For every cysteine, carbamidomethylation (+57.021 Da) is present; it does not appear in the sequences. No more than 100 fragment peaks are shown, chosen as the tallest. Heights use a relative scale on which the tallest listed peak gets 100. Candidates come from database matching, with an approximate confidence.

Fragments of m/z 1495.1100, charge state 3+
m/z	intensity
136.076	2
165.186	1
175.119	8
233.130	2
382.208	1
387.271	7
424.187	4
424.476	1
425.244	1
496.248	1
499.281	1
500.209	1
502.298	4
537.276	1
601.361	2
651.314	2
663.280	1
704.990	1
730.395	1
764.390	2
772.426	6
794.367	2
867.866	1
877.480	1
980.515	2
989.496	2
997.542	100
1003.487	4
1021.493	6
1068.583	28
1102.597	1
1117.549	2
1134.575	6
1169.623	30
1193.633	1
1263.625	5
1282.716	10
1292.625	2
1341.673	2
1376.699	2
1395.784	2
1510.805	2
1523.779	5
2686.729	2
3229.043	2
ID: EQPYYLNLIELFLQSSYQTEIGQTLDLLTAPQGNVDLVR picked at isotope +1
Confidence in the match: favoured, 75%
Assignments:
175.119  y1
387.271  y3
502.298  y4
601.361  y5
772.426  y7
997.542  y9
499.281  y9(2+)
1068.583  y10
1169.623  y11
1282.716  y12
1395.784  y13
1510.805  y14
794.367  b6
1021.493  b8
1134.575  b9
1263.625  b10
1376.699  b11
1523.779  b12
980.515  y9-17
500.209  b4-18
663.280  b5-18
1003.487  b8-18
1117.549  b9-17
424.187  PYY internal
496.248  PQGNV internal
651.314  PYYLN internal
136.076  Y immonium

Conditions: Species of origin: Homo sapiens. For digestion, trypsin was used. Fragmentation | HCD.